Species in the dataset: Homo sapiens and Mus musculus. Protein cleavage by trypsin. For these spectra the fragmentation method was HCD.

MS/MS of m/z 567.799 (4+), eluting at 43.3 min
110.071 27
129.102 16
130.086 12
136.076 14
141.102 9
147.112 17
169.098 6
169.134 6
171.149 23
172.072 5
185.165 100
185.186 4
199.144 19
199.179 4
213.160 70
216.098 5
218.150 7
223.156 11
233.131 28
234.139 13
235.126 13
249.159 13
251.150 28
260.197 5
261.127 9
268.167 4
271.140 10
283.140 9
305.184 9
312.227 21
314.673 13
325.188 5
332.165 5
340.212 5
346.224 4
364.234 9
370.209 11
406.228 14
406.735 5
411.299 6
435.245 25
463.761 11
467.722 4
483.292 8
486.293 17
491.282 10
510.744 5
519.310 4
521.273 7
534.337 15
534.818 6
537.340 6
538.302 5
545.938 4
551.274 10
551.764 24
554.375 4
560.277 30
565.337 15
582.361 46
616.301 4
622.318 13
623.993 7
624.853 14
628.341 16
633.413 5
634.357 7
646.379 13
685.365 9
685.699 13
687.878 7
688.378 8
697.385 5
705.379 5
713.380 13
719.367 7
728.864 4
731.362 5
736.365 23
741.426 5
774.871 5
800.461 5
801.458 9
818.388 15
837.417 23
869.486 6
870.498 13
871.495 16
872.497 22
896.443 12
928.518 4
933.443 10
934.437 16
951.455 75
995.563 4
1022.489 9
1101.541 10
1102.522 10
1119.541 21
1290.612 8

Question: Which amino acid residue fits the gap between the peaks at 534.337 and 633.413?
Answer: The match is valine (V): gap 99.076, residue mass 99.068.

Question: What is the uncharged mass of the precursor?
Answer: Neutral mass: 2267.167 Da; formula: (m/z − 1.00728) × 4.

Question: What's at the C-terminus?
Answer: Lysine (K)

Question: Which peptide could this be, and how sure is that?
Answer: HLIIGVSSDRGLC[+47.9847]GAIHSSVAK
Probability correct: 0.90

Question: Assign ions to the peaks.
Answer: y(1) at 147.112; y(2) at 218.150; y(5) at 491.282; y(6) at 628.341; y(6)²⁺ at 314.673; y(7) at 741.426; y(8)²⁺ at 406.735; y(9) at 869.486; y(9)²⁺ at 435.245; y(10)²⁺ at 510.744; y(14)²⁺ at 731.362; y(15)²⁺ at 774.871; y(16)²⁺ at 818.388; y(16)³⁺ at 545.938; y(18)²⁺ at 896.443; b(2) at 251.150; b(3) at 364.234; b(5) at 534.337; b(6) at 633.413; b(12)²⁺ at 624.853; b(14)²⁺ at 728.864; b(18)³⁺ at 622.318; y(1)-H2O at 129.102; y(1)-NH3 at 130.086; b(3)-H2O at 346.224; a(2) at 223.156; H immonium at 110.071